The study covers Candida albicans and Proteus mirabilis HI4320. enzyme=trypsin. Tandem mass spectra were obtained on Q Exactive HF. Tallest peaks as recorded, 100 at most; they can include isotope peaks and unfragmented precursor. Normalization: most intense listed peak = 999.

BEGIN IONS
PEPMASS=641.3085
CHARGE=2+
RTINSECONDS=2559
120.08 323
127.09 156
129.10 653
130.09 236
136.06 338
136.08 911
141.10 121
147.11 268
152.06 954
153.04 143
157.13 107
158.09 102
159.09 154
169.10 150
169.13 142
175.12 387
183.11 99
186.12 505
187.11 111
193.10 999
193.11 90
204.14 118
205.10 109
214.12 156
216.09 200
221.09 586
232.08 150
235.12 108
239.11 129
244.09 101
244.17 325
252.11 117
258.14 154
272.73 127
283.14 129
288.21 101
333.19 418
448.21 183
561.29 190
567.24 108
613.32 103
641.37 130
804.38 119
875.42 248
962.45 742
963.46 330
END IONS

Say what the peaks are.
136.08: Y immonium, 158.09: y(1)-NH3, 169.10: VS-H2O internal, 175.12: y(1), 187.11: VS internal, 193.10: a(2), 221.09: b(2), 244.09: NE internal, 258.14: VSA internal, 333.19: y(3), 448.21: y(4), 561.29: y(5), 804.38: y(7), 875.42: y(8), 962.45: y(9), 963.46: y(9) 13C

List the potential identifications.
GYVSANELDSAR (confident)

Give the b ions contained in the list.
b2.

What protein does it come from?
HlyD-family secretion protein (PMI3432, B4F2J9, Proteus mirabilis), residues 136 to 147.

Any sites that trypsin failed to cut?
None present.

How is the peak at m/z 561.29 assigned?
The identity of the m/z 561.29 peak is y(5): the last 5 residues (LDSAR), charge 1+.